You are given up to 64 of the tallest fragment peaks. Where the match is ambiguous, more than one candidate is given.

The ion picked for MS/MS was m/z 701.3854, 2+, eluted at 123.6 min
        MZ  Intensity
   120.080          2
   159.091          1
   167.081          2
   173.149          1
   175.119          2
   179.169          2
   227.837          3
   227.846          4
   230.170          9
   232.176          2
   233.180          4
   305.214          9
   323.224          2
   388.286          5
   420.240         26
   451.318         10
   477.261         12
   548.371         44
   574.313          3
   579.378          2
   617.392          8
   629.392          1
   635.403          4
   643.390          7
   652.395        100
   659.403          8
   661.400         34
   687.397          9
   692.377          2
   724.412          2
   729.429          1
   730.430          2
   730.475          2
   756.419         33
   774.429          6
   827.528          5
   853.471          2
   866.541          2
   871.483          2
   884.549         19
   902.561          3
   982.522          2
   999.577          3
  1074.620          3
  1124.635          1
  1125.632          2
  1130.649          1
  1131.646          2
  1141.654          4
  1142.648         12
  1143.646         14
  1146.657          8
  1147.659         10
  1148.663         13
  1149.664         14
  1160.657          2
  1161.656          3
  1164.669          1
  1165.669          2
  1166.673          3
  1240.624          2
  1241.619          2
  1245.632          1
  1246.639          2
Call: (tmtpro)-DGPIS(ph)PK(tmtpro) (99%)
Modified residues: a TMTpro tag on the N-terminus, phosphorylation on S5 and a TMTpro tag on K7
Chemical formula: C47[13C]14H103N10[15N]4O20P
Calculated monoisotopic mass: 1400.7562 Da
Error: +0.0 ppm
Matched intensity: 58%
Cleavages seen: 6 of 6
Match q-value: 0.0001
Interpreted peaks: precursor-H3PO4++ 652.40; y2 548.37; b5-H3PO4 756.42; b1 420.24; y6-H3PO4 884.55; b2 477.26; y1 451.32; whole tag 305.21; b4 687.40; y3-H3PO4 617.39; a4 659.40; y5-H3PO4 827.53; b3 574.31; precursor-H2O++ 692.38; y6 982.52; b6-H3PO4 853.47; y4-H3PO4 730.48

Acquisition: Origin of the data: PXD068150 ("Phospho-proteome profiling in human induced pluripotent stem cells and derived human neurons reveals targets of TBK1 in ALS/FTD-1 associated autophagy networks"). The specimen is from Homo sapiens. Experimental condition: method: TMTpro 18-plex, Orbitrap HCD MS2. Digestion enzyme: trypsin. Peptides were fragmented with HCD.